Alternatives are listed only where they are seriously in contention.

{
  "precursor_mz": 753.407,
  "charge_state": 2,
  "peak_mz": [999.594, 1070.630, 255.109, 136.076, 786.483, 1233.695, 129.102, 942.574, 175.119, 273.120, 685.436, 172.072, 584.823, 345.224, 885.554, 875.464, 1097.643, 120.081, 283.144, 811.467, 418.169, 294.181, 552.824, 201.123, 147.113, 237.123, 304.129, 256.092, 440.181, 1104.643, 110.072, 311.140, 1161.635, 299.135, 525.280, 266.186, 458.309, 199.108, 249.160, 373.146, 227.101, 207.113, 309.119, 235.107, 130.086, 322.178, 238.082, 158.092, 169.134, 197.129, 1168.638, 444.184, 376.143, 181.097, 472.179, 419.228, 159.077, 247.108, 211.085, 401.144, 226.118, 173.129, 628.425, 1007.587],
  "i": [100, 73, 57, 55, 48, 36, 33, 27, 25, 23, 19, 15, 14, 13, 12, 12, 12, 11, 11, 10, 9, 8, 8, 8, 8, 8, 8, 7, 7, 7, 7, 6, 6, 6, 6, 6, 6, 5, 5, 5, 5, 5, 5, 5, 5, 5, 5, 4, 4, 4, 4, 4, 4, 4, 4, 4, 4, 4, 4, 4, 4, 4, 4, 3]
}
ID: NGTYAGGVTGGLIGLR
How sure: 0.99
Could also be: none
Elemental formula: C65H108N20O21
Calculated monoisotopic mass: 1504.7998 Da
Matched intensity: 66%
Backbone bonds with an ion: 11 of 15
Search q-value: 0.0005
Precursor neutral mass: 1504.799 Da
Residues the ladder does not order: N1-G2, G10-L12, G14-L15
Fragment annotation: 999.594 is y11, 1070.630 is y12, 255.109 is b3-H2O, 136.076 is immonium Y, 786.483 is y8, 1233.695 is y13, 942.574 is y10, 175.119 is y1, 273.120 is b3, 685.436 is y7, 172.072 is b2, 345.224 is y3, 885.554 is y9, 418.169 is b4-H2O, 201.123 is internal-VT, 256.092 is b3-NH3, 458.309 is y4, 207.113 is internal-YA-CO, 235.107 is internal-YA, 158.092 is y1-NH3, 159.077 is internal-GT, 173.129 is internal-VT-CO

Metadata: Species listed for the study: Spodoptera frugiperda and Trichoplusia ni. Recorded for this sample: strain: Sf21; material: cells; extract: tryptic peptides, high pH reversed-phase prefractionated; method: MaxQuant Andromeda peak list, HCD FTMS. Proteolysis was carried out with trypsin. Processing: isotope clusters collapsed and converted to charge 1; other peaks left as measured.